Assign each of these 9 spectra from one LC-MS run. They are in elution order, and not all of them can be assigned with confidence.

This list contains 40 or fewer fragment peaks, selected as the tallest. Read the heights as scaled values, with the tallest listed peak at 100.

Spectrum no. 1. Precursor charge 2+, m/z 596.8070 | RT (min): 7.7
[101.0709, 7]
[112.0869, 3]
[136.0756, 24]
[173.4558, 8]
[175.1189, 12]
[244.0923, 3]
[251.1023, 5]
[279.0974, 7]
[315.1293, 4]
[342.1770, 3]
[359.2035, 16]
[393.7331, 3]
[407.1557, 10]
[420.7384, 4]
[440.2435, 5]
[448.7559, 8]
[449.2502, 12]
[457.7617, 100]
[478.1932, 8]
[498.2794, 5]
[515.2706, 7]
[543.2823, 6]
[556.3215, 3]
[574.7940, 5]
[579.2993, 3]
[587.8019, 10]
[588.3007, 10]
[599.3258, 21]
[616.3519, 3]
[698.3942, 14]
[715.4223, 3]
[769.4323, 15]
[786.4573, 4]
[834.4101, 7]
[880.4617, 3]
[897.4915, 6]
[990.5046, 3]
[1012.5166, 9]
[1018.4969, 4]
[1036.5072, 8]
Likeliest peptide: YDQAVTRPSR (confidence 99%)
PTMs: none | Elemental formula: C50H81N17O17 | Share of listed intensity explained: 88% | Cleavages seen: 7 of 9 | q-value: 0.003 | Source protein: IQ domain-containing protein N (IQCN, Q9H0B3) | Neutral mass: 1191.599 Da
Fragment matches: 101.0709 = imm. Q | 112.0869 = imm. R-NH3 | 136.0756 = imm. Y | 175.1189 = y1 | 244.0923 = int. DQ | 251.1023 = a2 | 279.0974 = b2 | 315.1293 = int. DQA | 342.1770 = y3-NH3 | 359.2035 = y3 | 393.7331 = y7++ | 407.1557 = b3 | 448.7559 = y8-H2O++ | 449.2502 = y8-NH3++ | 457.7617 = y8++ | 478.1932 = b4 | 498.2794 = y4-NH3 | 515.2706 = y9++ | 587.8019 = p-H2O++ | 588.3007 = p-H2O++ 13C | 599.3258 = y5-NH3 | 616.3519 = y5 | 698.3942 = y6-NH3 | 715.4223 = y6 | 769.4323 = y7-NH3 | 786.4573 = y7 | 834.4101 = b7 | 897.4915 = y8-NH3 | 990.5046 = a9 | 1012.5166 = y9-NH3 | 1018.4969 = b9

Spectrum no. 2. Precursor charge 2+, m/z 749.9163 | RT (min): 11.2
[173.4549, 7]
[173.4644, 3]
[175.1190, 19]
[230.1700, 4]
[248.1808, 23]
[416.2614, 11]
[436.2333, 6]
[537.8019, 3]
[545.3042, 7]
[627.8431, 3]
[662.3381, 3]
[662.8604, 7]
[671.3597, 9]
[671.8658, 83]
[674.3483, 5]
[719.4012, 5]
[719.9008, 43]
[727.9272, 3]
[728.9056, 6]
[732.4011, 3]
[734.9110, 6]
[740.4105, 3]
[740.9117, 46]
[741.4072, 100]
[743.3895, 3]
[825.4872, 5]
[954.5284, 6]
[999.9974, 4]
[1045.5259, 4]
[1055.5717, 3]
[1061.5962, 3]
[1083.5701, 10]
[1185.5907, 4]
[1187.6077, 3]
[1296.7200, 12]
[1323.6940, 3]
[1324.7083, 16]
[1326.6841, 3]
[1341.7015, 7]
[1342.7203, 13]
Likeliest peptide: [TMT6plex]-K[TMT6plex]SEEEVAAR and a sodium ion in place of a proton (+21.982 Da), position not fixed by the fragments (confidence 90%)
Source protein: Lactotransferrin (LTF, P02788) | Neutral mass: 1497.818 Da
Fragment matches: 175.1190 = y1 | 230.1700 = intact tag | 416.2614 = y4 | 545.3042 = y5 | 662.8604 = b8++ | 674.3483 = y6 | 740.9117 = p-H2O++ | 741.4072 = p-NH3++ | 825.4872 = b3 | 954.5284 = b4 | 1055.5717 = a5 | 1083.5701 = b5 | 1296.7200 = a8 | 1324.7083 = b8

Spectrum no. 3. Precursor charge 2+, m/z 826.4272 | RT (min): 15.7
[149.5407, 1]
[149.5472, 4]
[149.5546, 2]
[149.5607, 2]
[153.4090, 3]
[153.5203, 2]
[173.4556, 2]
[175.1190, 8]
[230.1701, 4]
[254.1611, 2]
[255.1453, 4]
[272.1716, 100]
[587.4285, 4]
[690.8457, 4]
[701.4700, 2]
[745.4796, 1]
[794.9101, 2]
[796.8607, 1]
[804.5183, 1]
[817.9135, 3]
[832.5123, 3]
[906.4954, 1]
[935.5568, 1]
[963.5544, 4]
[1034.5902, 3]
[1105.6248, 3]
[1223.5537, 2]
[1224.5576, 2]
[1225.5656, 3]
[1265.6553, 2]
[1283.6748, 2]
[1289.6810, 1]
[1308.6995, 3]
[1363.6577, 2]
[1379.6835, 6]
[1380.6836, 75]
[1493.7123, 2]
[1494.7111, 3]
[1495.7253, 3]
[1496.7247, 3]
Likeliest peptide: [TMT6plex]-K[TMT6plex]NMMAAC[Carbamidomethyl]DPR (confidence 99%)
PTMs: a TMT 6/10/11-plex tag on the N-terminus, a TMT 6/10/11-plex tag on K1 and carbamidomethylation on C7 | Elemental formula: C62[13C]8H120N18[15N]2O19S3 | Share of listed intensity explained: 82% | Cleavages seen: 9 of 9 | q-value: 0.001 | Neutral mass: 1650.840 Da | Specificity: one end was not made by the enzyme
Fragment matches: 175.1190 = y1 | 230.1701 = intact tag | 254.1611 = y2-H2O | 255.1453 = y2-NH3 | 272.1716 = y2 | 587.4285 = b1 | 690.8457 = b8++ | 701.4700 = b2 | 804.5183 = a3 | 817.9135 = p-NH3++ | 832.5123 = b3 | 935.5568 = a4 | 963.5544 = b4 | 1034.5902 = b5 | 1105.6248 = b6 | 1265.6553 = b7 | 1363.6577 = b8-NH3 | 1380.6836 = b8

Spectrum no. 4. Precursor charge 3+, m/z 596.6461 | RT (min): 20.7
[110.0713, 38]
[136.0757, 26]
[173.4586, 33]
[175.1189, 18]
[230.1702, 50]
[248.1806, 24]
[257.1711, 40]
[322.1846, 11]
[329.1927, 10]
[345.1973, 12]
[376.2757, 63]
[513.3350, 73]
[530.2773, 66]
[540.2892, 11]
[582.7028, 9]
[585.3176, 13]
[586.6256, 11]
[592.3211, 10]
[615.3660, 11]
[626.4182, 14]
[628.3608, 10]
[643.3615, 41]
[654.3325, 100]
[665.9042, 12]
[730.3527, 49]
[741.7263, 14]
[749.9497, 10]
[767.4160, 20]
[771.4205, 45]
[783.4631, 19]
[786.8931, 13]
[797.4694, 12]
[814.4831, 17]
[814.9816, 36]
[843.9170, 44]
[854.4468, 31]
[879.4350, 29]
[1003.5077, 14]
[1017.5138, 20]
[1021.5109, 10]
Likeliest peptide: [TMT6plex]-N[Deamidated]GQIQYSIGGPNPGR (confidence 99%)
PTMs: a TMT 6/10/11-plex tag on the N-terminus and deamidation on N1 | Elemental formula: C74[13C]4H123N22[15N]O25 | Share of listed intensity explained: 45% | Cleavages seen: 10 of 14 | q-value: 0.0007 | Source protein: NHL repeat-containing protein 2 (NHLRC2, Q8NBF2) | Neutral mass: 1786.916 Da
Fragment matches: 136.0757 = imm. Y | 175.1189 = y1 | 230.1702 = intact tag | 329.1927 = y3 | 345.1973 = b1 | 530.2773 = b3 | 540.2892 = y5 | 615.3660 = a4 | 643.3615 = b4 | 654.3325 = y7 | 767.4160 = y8 | 771.4205 = b5 | 854.4468 = y9 | 1003.5077 = b7-H2O | 1017.5138 = y10 | 1021.5109 = b7

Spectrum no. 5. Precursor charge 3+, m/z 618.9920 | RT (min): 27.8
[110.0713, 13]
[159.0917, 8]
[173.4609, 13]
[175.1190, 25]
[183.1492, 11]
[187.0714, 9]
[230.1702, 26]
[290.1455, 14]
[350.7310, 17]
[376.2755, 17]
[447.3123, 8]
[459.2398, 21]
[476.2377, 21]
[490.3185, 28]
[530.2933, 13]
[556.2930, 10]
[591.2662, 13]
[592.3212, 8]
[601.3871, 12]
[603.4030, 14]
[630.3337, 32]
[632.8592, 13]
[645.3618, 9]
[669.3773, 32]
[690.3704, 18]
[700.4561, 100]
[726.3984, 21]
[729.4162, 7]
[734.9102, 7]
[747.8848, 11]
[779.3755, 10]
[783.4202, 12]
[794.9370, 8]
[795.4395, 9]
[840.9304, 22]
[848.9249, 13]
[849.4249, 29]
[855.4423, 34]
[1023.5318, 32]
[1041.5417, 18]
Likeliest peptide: [TMT6plex]-MN[Deamidated]DIVK[TMT6plex]EFEDR (confidence 99%)
PTMs: a TMT 6/10/11-plex tag on the N-terminus, deamidation on N2 and a TMT 6/10/11-plex tag on K6 | Elemental formula: C75[13C]8H133N17[15N]2O26S | Share of listed intensity explained: 25% | Cleavages seen: 6 of 10 | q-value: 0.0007 | Source protein: Arginine--tRNA ligase, cytoplasmic (RARS1, P54136) | Neutral mass: 1853.954 Da
Fragment matches: 175.1190 = y1 | 230.1702 = intact tag | 290.1455 = y2 | 476.2377 = b2 | 591.2662 = b3 | 632.8592 = y8++ | 645.3618 = b7++ | 690.3704 = y9++ | 747.8848 = y10++ | 783.4202 = b9++ | 840.9304 = b10++

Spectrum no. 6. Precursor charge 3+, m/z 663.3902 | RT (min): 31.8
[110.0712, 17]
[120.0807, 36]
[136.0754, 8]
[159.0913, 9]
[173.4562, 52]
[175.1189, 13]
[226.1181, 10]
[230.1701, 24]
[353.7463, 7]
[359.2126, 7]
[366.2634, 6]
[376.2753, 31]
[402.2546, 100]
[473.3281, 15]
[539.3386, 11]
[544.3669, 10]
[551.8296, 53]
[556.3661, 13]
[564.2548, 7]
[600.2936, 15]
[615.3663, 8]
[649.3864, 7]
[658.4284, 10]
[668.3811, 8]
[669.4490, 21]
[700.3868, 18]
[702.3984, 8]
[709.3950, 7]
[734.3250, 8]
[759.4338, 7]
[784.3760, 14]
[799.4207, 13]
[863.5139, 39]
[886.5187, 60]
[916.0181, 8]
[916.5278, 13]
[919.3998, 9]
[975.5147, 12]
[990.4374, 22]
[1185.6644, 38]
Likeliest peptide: [TMT6plex]-TK[TMT6plex]N[Deamidated]ALDPMSVLLAR (confidence 55%); alternatively something else (confidence 45%)
Neutral mass: 1987.149 Da
Fragment matches: 175.1189 = y1 | 230.1701 = intact tag | 402.2546 = b3++ | 551.8296 = b6++ | 658.4284 = y6 | 700.3868 = b9-H2O++ | 709.3950 = b9++ | 886.5187 = y8 | 1185.6644 = y11

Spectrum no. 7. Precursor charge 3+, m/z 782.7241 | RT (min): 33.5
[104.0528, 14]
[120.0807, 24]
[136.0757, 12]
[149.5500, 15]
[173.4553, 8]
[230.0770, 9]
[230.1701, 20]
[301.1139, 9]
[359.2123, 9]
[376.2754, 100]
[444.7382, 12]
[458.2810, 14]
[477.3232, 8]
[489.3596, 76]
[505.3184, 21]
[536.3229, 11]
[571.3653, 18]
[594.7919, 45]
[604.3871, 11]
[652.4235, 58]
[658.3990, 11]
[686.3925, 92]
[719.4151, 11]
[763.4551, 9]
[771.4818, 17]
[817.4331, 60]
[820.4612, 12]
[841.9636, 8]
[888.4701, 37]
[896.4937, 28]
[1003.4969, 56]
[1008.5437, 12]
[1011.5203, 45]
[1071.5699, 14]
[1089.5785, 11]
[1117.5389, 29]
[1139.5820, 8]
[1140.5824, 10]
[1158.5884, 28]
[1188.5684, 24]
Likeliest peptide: [TMT6plex]-EVLDMADNAFDDEYLK[TMT6plex] (confidence 99%)
PTMs: a TMT 6/10/11-plex tag on the N-terminus and a TMT 6/10/11-plex tag on K16 | Elemental formula: C98[13C]8H162N20[15N]2O35S | Share of listed intensity explained: 78% | Cleavages seen: 14 of 15 | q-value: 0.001 | Source protein: Ecto-ADP-ribosyltransferase 3 (ART3, Q13508) | Neutral mass: 2345.150 Da | Specificity: one end was not made by the enzyme
Fragment matches: 104.0528 = imm. M | 120.0807 = imm. F | 136.0757 = imm. Y | 230.0770 = int. DN | 230.1701 = intact tag | 301.1139 = int. ADN | 359.2123 = b1 | 376.2754 = y1 | 458.2810 = b2 | 489.3596 = y2 | 571.3653 = b3 | 652.4235 = y3 | 658.3990 = a4 | 686.3925 = b4 | 763.4551 = y4-H2O | 817.4331 = b5 | 888.4701 = b6 | 896.4937 = y5 | 1003.4969 = b7 | 1011.5203 = y6 | 1117.5389 = b8 | 1140.5824 = y7-H2O | 1158.5884 = y7 | 1188.5684 = b9

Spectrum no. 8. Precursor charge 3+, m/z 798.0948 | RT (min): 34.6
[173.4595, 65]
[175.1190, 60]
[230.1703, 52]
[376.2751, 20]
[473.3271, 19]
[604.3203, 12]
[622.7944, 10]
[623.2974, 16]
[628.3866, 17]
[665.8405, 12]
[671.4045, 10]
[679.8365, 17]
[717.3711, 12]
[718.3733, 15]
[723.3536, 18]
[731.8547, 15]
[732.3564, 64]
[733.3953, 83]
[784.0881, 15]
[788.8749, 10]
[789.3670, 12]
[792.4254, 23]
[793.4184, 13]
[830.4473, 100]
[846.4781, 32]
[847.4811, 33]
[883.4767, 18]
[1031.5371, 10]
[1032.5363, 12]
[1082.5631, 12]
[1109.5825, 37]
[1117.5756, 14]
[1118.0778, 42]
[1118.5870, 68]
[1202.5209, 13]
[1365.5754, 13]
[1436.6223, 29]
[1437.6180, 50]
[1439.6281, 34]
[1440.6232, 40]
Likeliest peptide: [TMT6plex]-TSTVDLPIENQLLWQIDR and a sodium ion in place of a proton (+21.982 Da), position not fixed by the fragments (confidence 40%); alternatively something else (confidence 60%)
Neutral mass: 2391.263 Da
Fragment matches: 175.1190 = y1 | 230.1703 = intact tag | 717.3711 = y5 | 733.3953 = b5 | 792.4254 = p-NH3+++ | 830.4473 = y6 | 846.4781 = b6 | 847.4811 = b6 13C | 1031.5371 = y17++

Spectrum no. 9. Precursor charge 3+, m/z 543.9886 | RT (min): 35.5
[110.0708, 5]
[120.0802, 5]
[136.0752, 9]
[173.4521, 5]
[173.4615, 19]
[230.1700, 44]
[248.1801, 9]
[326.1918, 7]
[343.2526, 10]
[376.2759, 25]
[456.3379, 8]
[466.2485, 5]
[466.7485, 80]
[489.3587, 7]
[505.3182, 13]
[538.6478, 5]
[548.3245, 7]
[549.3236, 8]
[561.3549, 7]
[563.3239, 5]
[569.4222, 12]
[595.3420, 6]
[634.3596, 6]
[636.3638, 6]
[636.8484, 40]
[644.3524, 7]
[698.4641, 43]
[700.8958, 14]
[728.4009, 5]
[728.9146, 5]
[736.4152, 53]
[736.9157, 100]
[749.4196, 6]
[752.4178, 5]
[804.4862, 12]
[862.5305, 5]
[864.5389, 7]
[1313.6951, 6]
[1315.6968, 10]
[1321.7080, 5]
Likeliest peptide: [TMT6plex]-LLLEYLEEK[TMT6plex], carrying a sodium ion in place of a proton (+21.982 Da) at an undetermined site (confidence 90%)
Source protein: Glutathione S-transferase class-mu 26 kDa isozyme (P08515) | Neutral mass: 1628.944 Da
Fragment matches: 136.0752 = imm. Y | 230.1700 = intact tag | 343.2526 = b1 | 376.2759 = y1 | 456.3379 = b2 | 466.7485 = y5++ | 505.3182 = y2 | 569.4222 = b3 | 644.3524 = y8++ | 698.4641 = b4

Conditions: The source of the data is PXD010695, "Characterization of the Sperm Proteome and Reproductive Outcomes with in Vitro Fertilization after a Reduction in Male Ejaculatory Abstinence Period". This one is from Homo sapiens. Protease: trypsin. The instrument in this experiment was Orbitrap Fusion; ions were fragmented by HCD.